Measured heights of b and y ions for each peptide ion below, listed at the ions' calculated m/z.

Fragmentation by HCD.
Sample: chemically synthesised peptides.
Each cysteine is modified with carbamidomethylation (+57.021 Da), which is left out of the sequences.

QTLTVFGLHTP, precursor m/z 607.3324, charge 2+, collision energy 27
116.071,117 y_1
217.118,225 y_2
230.114,500 b_2
343.198,140 b_3
354.177,234 y_3
385.713,27 y_7²⁺
436.237,39 y_8²⁺
444.245,96 b_4
467.261,50 y_4
492.779,19 y_9²⁺
499.277,54 b_9²⁺
524.283,472 y_5
543.303,42 y_10²⁺
543.314,42 b_5
549.801,155 b_10²⁺
671.351,999 y_6
690.382,10 b_6
747.404,6 b_7
770.420,356 y_7
860.488,6 b_8
871.467,381 y_8
984.551,278 y_9
997.547,28 b_9
1085.599,59 y_10
1098.594,16 b_10

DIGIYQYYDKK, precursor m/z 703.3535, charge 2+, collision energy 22
147.113,77 y_1
229.118,213 b_2
275.208,452 y_2
286.140,534 b_3
390.235,62 y_3
399.224,288 b_4
504.245,66 y_7²⁺
553.298,81 y_4
560.787,92 y_8²⁺
562.287,87 b_5
589.298,999 y_9²⁺
645.840,483 y_10²⁺
690.346,54 b_6
716.361,128 y_5
844.420,151 y_6
853.409,66 b_7
1007.483,728 y_7
1016.472,39 b_8
1120.567,51 y_8
1131.499,171 b_9
1177.589,327 y_9
1259.594,26 b_10

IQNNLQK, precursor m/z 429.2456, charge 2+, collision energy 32
147.113,554 y_1
242.150,309 b_2
275.171,170 y_2
388.255,121 y_3
470.236,150 b_4
502.298,158 y_4
616.341,999 y_5
744.400,535 y_6

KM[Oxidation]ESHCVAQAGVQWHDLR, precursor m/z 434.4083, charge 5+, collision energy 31
175.119,219 y_1
270.648,151 y_4²⁺
288.203,999 y_2
315.139,130 b_5²⁺
363.160,45 b_9³⁺
363.688,69 y_5²⁺
395.155,693 b_6²⁺
403.230,247 y_3
427.717,79 y_6²⁺
444.689,545 b_7²⁺
477.251,92 y_7²⁺
480.207,464 b_8²⁺
505.762,230 y_8²⁺
540.289,434 y_4
541.281,228 y_9²⁺
544.237,105 b_9²⁺
629.271,179 b_5
726.368,466 y_5
789.302,53 b_6
854.427,182 y_6
888.370,13 b_7
959.407,24 b_8

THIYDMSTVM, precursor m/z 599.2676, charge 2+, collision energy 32
150.058,887 y_1
239.114,353 b_2
249.127,370 y_2
352.198,508 b_3
515.261,221 b_4
630.288,999 b_5
761.329,705 b_6
848.361,131 b_7
949.408,255 b_8

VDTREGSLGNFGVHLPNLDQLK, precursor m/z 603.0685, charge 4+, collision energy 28
147.113,172 y_1
215.103,181 b_2
373.177,123 b_7²⁺
388.255,110 y_3
414.235,120 y_7²⁺
490.576,58 b_14³⁺
503.282,190 y_4
515.252,137 b_10²⁺
539.306,104 y_9²⁺
617.351,515 y_11²⁺
690.885,500 y_12²⁺
730.409,125 y_6
732.390,658 y_20³⁺
735.360,107 b_14²⁺
745.348,503 b_7
747.907,335 y_13²⁺
770.733,999 y_21³⁺
776.418,900 y_14²⁺
791.902,130 b_15²⁺
827.462,546 y_7
858.432,126 b_8
915.453,142 b_9
940.546,117 y_8

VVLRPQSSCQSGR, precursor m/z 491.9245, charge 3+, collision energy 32
175.119,43 y_1
199.144,68 b_2
232.140,7 y_2
319.172,22 y_3
447.231,39 y_4
468.329,11 b_4
503.722,40 y_9²⁺
581.773,56 y_10²⁺
607.262,33 y_5
638.315,999 y_11²⁺
687.849,322 y_12²⁺
693.441,6 b_6
694.294,17 y_6
780.473,8 b_7
781.326,21 y_7
1006.437,57 y_9

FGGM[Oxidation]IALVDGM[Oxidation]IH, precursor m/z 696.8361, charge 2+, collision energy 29
156.077,622 y_1
205.097,114 b_2
262.119,506 b_3
269.161,212 y_2
344.160,7 y_6²⁺
409.154,999 b_4
416.196,77 y_3
473.218,367 y_4
492.763,10 y_9²⁺
522.238,225 b_5
566.280,49 y_10²⁺
588.245,577 y_5
593.275,244 b_6
594.791,9 y_11²⁺
687.313,661 y_6
706.359,104 b_7
800.397,610 y_7
805.428,43 b_8
871.434,825 y_8
977.476,10 b_10
984.518,246 y_9
1131.554,6 y_10
1188.575,13 y_11
1237.596,9 b_12
1245.597,24 y_12

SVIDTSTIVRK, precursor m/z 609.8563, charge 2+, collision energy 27
147.113,152 y_1
187.108,494 b_2
300.192,112 b_3
303.214,55 y_2
402.282,79 y_3
402.751,75 y_7²⁺
415.219,86 b_4
460.264,198 y_8²⁺
515.366,64 y_4
516.266,50 b_5
516.806,999 y_9²⁺
536.803,26 b_10²⁺
566.340,80 y_10²⁺
616.414,141 y_5
703.446,330 y_6
804.494,402 y_7
919.521,819 y_8
1032.605,674 y_9
1072.600,63 b_10

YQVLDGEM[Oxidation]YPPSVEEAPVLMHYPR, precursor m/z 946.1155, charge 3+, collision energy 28
175.119,56 y_1
272.172,110 y_2
292.129,999 b_2
391.198,502 b_3
435.235,55 y_3
504.282,60 b_4
506.773,49 y_8²⁺
542.292,28 y_9²⁺
572.294,87 y_4
619.309,66 b_5
676.330,38 b_6
703.334,60 y_5
805.373,82 b_7
816.419,40 y_6
861.438,360 y_15²⁺
942.969,35 y_16²⁺
952.408,43 b_8
1012.540,141 y_8
1016.487,33 y_17²⁺
1083.577,47 y_9
1109.519,56 y_19²⁺
1167.032,107 y_20²⁺
1223.574,46 y_21²⁺
1273.109,36 y_22²⁺
1341.662,47 y_11
1721.868,37 y_15

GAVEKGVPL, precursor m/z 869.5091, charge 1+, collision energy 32
129.066,10 b_2
228.134,195 b_3
229.155,80 y_2
357.177,216 b_4
485.272,165 b_5
542.293,600 b_6
641.362,999 b_7
642.382,27 y_6
738.414,28 b_8

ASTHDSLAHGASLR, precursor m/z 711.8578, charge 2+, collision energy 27
375.235,79 y_3
503.294,178 y_5
512.210,256 b_5
582.299,562 y_11²⁺
632.823,264 y_12²⁺
640.353,304 y_6
676.339,190 y_13²⁺
711.390,999 y_7
783.363,120 b_8
824.474,105 y_8
911.506,384 y_9
920.422,111 b_9
1026.533,364 y_10

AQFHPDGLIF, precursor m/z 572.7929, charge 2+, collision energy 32
166.086,640 y_1
200.103,34 b_2
279.170,103 y_2
347.171,24 b_3
377.169,12 b_7²⁺
433.711,17 b_8²⁺
484.230,236 b_4
661.356,15 y_6
696.310,20 b_6
753.331,163 b_7
866.416,999 b_8
979.500,275 b_9

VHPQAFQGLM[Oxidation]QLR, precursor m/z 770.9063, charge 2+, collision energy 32
175.119,78 y_1
237.135,999 b_2
288.203,20 y_2
563.297,57 y_4
604.316,16 y_10²⁺
652.843,693 y_11²⁺
721.372,87 y_12²⁺
733.403,170 y_6
861.461,129 y_7
1008.530,179 y_8
1079.567,284 y_9
1207.625,76 y_10
1304.678,859 y_11